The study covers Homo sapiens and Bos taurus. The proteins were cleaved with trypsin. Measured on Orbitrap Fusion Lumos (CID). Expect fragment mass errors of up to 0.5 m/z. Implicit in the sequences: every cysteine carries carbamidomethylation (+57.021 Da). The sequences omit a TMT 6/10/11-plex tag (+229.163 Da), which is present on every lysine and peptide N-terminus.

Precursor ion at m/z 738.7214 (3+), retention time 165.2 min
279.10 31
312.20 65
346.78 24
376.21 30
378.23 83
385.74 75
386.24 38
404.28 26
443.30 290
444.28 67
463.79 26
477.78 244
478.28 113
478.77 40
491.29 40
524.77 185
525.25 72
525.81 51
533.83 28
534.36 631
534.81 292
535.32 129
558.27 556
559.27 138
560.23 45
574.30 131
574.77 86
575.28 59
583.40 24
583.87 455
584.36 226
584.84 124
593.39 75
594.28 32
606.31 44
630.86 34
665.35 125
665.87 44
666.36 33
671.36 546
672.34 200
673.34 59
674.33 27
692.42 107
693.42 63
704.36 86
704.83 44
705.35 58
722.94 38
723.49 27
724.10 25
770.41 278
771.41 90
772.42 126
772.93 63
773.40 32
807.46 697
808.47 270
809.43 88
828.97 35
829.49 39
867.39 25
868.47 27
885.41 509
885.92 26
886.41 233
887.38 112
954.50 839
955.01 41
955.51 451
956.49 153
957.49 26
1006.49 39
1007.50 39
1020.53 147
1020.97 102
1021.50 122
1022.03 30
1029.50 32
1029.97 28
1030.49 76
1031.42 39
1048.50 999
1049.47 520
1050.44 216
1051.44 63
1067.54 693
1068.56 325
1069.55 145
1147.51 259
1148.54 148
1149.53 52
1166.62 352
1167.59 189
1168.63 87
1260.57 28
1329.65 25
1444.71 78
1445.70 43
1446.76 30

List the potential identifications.
LSYVDFLVYDVLDMHR, 99%

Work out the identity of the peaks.
1048.50 -> y8; 954.50 -> b6; 807.46 -> b5; 1067.54 -> b7; 534.36 -> b7++; 558.27 -> y4; 671.36 -> y5; 1049.47 -> y8 isotope; 885.41 -> y7; 583.87 -> b8++; 1166.62 -> b8; 1068.56 -> b7 isotope; 443.30 -> y3; 770.41 -> y6; 808.47 -> b5 isotope; 1147.51 -> y9; 477.78 -> b6++; 672.34 -> y5 isotope; 1167.59 -> b8 isotope; 524.77 -> y8++; 1148.54 -> y9 isotope; 1020.53 -> b15++; 559.27 -> y4 isotope; 574.30 -> y9++; 772.42 -> b11++; 665.35 -> b9++; 692.42 -> b4; 771.41 -> y6 isotope; 704.36 -> y11++; 1444.71 -> b10; 1030.49 -> y8-H2O; 385.74 -> y6++; 593.39 -> b3; 444.28 -> y3 isotope; 312.20 -> y2; 693.42 -> b4 isotope; 1445.70 -> b10 isotope; 722.94 -> b10++; 828.97 -> b12++; 630.86 -> y10++; 594.28 -> b3 isotope; 1260.57 -> y10; 867.39 -> y7-H2O; 1329.65 -> b9